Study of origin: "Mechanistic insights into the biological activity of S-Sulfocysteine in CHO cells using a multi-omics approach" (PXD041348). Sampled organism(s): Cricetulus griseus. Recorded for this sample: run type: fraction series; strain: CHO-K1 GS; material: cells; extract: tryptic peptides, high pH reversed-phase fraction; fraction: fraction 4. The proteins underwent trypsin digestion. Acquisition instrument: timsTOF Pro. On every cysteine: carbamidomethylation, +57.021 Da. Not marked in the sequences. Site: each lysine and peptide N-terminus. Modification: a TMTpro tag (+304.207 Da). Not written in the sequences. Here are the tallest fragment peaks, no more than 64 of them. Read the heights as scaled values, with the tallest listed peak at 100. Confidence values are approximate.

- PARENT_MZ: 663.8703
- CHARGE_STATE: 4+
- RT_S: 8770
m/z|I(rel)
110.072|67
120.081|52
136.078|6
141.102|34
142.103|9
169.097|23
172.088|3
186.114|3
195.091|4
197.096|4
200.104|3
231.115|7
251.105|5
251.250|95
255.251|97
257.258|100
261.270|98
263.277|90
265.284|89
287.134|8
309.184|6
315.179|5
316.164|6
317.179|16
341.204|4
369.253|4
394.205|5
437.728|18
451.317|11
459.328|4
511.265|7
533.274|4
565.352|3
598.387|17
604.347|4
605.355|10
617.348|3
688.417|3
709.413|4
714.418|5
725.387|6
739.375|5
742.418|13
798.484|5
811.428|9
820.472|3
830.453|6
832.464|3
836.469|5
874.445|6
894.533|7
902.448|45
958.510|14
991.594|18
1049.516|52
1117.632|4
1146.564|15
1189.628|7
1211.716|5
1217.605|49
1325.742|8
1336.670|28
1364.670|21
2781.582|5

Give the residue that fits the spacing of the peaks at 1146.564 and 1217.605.
gap=71.041; residue=alanine (A); residue mass=71.037

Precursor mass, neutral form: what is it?
Using (m/z − 1.00728) × 4, the mass is 2651.452 Da.

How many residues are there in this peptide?
It has 18 residues.

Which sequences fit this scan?
VNSHCFPAFLAIPPAQFK
Confidence: 99%

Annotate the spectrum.
imm H = 110.072 | imm F = 120.081 | b6 = 1049.516 | b8 = 1217.605 | b5 = 902.448 | a9 = 1336.670 | b9 = 1364.670 | y6 = 991.594 | y2 = 598.387 | b7 = 1146.564 | b4 = 742.418 | y1 = 451.317 | b3 = 605.355 | y5 = 894.533 | a5 = 874.445 | internal FPA = 316.164 | b4-17 = 725.387 | a4 = 714.418 | internal PPAQ = 394.205 | b10(2+) = 739.375 | y3-17 = 709.413